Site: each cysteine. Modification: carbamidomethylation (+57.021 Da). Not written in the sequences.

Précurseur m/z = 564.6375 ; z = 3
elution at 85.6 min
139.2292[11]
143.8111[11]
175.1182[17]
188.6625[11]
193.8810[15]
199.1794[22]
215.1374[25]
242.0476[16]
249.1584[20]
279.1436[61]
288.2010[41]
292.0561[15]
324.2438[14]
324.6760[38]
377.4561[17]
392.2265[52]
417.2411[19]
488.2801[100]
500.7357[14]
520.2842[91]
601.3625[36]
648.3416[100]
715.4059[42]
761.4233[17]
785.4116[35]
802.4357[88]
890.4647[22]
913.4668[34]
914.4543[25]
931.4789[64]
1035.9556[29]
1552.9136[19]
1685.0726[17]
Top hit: [+27.9949]-HLLQQLESNLAELR
Probability correct: 85%
Molecular formula: C73H122N22O24
Calculated monoisotopic mass: 1690.9002 Da
Mass error: -5.6 ppm
Bond coverage: 12 of 13
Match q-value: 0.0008
Order not shown by the fragments: H1-L2
Interpreted peaks:
175.12  y1
288.20  y2
417.24  y3
488.28  y4
601.36  y5
715.41  y6
802.44  y7
931.48  y8
279.14  b2
392.23  b3
520.28  b4
648.34  b5
324.68  b5++
761.42  b6
890.46  b7
785.41  y7-NH3
913.47  y8-H2O
914.45  y8-NH3

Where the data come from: Proteolysis was carried out with trypsin. For these measurements the instrument was Orbitrap Fusion Lumos and fragmentation was done by HCD.